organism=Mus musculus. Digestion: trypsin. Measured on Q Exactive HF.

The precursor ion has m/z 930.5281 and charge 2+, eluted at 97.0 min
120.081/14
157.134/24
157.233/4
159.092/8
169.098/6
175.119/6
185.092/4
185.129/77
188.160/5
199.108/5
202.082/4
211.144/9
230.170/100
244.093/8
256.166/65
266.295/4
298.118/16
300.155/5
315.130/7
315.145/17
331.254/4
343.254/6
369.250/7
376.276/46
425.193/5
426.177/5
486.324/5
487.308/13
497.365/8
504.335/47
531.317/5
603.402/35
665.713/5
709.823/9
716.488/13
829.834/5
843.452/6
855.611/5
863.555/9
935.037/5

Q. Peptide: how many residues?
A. Its length is 14 residues.

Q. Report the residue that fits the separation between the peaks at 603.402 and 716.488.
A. That is a gap of 113.086, so it matches leucine or isoleucine (L/I) (residue mass 113.084).

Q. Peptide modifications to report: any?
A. Yes, namely a TMT 6/10/11-plex tag on K14.

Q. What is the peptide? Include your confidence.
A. LAALADQWQFLVQK[TMT6plex] (90%)

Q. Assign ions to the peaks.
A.
  230.170 cleaved tag
  185.129 b2+
  256.166 b3+
  504.335 y2+
  376.276 y1+
  603.402 y3+
  157.134 a2+
  315.145 internal QW
  120.081 imm F
  716.488 y4+
  487.308 y2-NH3+
  863.555 y5+
  244.093 internal DQ
  159.092 imm W
  315.130 internal ADQ
  369.250 b4+
  486.324 y2-H2O+
  300.155 internal LAD

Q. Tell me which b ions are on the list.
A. b2, b3 and b4.

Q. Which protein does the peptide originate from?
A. Spectrin alpha chain, non-erythrocytic 1 (Sptan1, P16546), residues 1633 to 1646.